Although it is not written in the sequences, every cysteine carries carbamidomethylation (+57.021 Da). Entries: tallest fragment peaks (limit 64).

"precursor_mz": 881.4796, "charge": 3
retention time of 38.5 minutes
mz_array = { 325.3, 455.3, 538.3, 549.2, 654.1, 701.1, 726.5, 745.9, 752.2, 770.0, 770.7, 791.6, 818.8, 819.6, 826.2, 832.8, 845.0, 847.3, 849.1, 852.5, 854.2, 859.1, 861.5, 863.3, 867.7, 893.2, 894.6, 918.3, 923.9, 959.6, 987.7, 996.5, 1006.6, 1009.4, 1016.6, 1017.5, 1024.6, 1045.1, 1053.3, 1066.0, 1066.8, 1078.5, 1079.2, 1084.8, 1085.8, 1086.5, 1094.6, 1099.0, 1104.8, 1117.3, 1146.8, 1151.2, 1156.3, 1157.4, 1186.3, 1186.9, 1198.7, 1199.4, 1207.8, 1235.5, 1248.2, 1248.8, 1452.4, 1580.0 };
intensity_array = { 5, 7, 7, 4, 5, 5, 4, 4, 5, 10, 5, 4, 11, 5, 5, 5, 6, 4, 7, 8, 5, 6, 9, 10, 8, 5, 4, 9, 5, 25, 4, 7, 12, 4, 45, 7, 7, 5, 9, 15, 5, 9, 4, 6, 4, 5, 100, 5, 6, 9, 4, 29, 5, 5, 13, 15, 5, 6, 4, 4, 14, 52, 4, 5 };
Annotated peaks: 538.3 y4, 1006.6 y8, 745.9 y12^2+, 826.2 y13^2+, 959.6 y16^2+, 1016.6 y17^2+, 1066.0 y18^2+, 1094.6 y19^2+, 1151.2 y20^2+, 1186.9 y21^2+, 455.3 b5, 996.5 b19^2+, 1053.3 b20^2+, 1199.4 b22^2+, 1248.8 b23^2+, 818.8 b16^2+ or y22-H2O^3+
Sequence: GNVALGVNPLGCKQEVLNQIEYVK
Confidence: secure
Modifications: only the fixed ones | Theoretical neutral mass: 2641.3898 Da | Protein: trans-2-enoyl-CoA reductase (NAD(+)) (C8U37_11826, A0A2T5IEH6)

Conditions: Sample from Trichococcus patagoniensis. Experimental condition: strain: DSM 18806T; material: cells; treatment: growth at 0 °C; extract: French press lysate, in-gel tryptic digest; fraction: gel slice c. Protease for the digest: trypsin. Run on LTQ Orbitrap, fragmented with CID. Low-resolution MS/MS; allow 0.5 m/z on fragment masses.